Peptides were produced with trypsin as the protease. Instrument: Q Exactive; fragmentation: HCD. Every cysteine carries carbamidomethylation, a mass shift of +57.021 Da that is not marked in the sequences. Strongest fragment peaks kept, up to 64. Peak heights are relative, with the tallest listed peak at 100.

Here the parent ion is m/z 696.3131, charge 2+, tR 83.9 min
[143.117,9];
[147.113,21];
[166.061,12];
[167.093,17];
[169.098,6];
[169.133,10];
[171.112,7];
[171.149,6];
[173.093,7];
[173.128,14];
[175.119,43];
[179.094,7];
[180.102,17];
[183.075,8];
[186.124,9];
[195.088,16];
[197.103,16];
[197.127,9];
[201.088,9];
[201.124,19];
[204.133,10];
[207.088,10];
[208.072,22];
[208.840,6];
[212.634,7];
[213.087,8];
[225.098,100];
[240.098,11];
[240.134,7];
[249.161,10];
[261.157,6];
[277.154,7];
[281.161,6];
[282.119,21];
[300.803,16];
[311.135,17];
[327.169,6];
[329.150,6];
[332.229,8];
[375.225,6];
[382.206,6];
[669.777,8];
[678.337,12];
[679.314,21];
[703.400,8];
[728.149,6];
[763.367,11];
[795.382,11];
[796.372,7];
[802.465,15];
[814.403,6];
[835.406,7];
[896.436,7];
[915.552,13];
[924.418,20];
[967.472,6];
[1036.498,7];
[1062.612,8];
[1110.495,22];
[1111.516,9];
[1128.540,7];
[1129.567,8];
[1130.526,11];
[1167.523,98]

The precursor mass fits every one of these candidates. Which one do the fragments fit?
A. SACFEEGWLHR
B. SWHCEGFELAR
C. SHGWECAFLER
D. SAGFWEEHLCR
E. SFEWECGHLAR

Answer: C
In terms of matched b and y ions, the counts are 1 for A, 1 for B, 7 for C, 1 for D and 1 for E.

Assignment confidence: confident
Identified fragments: 225.098: b2 | 1167.523: y9 | 175.119: y1 | 1110.495: y8 | 282.119: b3 | 924.418: y7 | 197.103: a2 | 795.382: y6 | 207.088: b2-H2O